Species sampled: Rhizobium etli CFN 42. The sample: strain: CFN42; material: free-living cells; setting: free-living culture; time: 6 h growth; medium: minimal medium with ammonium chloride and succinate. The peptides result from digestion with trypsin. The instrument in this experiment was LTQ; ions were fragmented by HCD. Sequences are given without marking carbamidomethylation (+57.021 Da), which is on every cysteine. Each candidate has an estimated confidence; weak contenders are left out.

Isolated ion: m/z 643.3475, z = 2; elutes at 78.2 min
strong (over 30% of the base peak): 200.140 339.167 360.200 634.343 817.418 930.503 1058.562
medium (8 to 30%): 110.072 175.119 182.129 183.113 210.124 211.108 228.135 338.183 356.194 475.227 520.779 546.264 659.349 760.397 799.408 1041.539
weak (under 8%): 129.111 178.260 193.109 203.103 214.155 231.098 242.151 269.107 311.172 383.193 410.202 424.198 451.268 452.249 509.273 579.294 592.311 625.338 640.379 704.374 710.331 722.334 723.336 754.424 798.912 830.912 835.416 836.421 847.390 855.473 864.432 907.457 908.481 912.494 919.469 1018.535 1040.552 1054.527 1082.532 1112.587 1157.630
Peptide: QVQLGTLADGQR (99%)
Modified residues: none; Molecular formula: C53H92N18O19; Theoretical neutral mass: 1284.6786 Da; Matched intensity: 77%; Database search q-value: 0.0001; Organism: Rhizobium etli
Ion assignments: 175.119 -> y1; 200.140 -> a2; 210.124 -> b2-H2O; 211.108 -> b2-NH3; 214.155 -> internal QL-CO; 228.135 -> b2; 242.151 -> internal QL; 338.183 -> b3-H2O; 339.167 -> b3-NH3; 356.194 -> b3; 360.200 -> y3; 451.268 -> b4-H2O; 452.249 -> b4-NH3; 475.227 -> y4; 509.273 -> b5-NH3; 520.779 -> y10-H2O^2+; 546.264 -> y5; 634.343 -> precursor-H2O^2+; 659.349 -> y6; 760.397 -> y7; 799.408 -> y8-H2O; 817.418 -> y8; 908.481 -> b9-H2O; 912.494 -> y9-H2O; 930.503 -> y9; 1040.552 -> y10-H2O; 1041.539 -> y10-NH3; 1058.562 -> y10; 1157.630 -> y11